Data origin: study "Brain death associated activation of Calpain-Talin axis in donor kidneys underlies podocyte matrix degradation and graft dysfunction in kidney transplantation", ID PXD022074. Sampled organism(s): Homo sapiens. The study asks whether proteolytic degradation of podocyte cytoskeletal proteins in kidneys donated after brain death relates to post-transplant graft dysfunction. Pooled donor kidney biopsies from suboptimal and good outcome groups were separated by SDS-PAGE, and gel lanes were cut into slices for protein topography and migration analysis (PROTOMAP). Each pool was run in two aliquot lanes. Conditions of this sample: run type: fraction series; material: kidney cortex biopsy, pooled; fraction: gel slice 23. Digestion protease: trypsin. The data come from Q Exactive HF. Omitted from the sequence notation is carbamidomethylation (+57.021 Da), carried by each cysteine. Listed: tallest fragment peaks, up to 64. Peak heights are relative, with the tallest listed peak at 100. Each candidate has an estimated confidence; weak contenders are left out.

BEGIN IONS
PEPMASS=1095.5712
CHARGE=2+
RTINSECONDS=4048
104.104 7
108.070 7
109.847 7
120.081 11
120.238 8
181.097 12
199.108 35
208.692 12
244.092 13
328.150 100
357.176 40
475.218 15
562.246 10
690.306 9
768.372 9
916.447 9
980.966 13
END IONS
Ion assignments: b2 +(ac)-VG at 199.108, b3 +E at 328.150, b4 +F at 475.218, b5 +S at 562.246, b7 +GA at 690.306, b2-H2O at 181.097, int NE at 244.092, int INE at 357.176, F immonium at 120.081
Match: (ac)-VGEFSGANKEKLEATINELV, probability 0.40